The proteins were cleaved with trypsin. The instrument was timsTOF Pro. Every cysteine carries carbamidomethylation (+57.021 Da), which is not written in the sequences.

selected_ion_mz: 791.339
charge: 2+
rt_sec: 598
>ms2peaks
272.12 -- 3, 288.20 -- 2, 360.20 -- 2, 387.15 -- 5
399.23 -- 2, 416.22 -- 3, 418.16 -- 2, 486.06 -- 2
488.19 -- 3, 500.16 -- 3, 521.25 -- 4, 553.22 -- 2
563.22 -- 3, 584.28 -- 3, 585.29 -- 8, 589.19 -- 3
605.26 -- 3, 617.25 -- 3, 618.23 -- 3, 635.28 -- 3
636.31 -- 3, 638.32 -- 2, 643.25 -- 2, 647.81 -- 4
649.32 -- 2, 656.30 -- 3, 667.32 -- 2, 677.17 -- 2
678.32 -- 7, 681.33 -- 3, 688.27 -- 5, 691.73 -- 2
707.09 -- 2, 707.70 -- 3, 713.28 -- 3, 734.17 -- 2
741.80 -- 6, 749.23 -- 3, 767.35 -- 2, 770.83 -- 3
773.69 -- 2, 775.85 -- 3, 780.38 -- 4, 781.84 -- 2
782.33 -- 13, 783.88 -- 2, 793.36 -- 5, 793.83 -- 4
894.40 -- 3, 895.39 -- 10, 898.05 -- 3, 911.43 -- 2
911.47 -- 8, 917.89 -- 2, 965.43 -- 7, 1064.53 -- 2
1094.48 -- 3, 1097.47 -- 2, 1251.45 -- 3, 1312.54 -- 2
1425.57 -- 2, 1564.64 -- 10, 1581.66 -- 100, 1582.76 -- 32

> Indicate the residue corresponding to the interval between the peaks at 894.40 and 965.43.
Gap of 71.03 observed, consistent with residue mass 71.04 for alanine (A).

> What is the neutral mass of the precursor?
The m/z less the proton mass (1.00728), all multiplied by 2, is 1580.663 Da.

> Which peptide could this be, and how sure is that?
VGDDTEADTCTEIR
P(correct): 98%

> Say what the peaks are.
288.20	y2
678.32	y5
894.40	y7
965.43	y8
1094.48	y9
1425.57	y12
713.28	y12++
741.80	y13++
272.12	b3
387.15	b4
488.19	b5
617.25	b6
688.27	b7
399.23	y3-H2O
782.33	p-H2O++
1581.66	p

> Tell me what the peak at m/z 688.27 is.
Peak m/z 688.27 -> b7: the first 7 residues (VGDDTEA), charge 1+.

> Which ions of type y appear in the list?
y2, y5, y7, y8, y9, y12 and y13.

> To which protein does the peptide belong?
Vitamin B12-dependent ribonucleotide reductase (Amuc_1970, B2UNR7), residues 1054 to 1067.

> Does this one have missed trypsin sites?
No site was missed.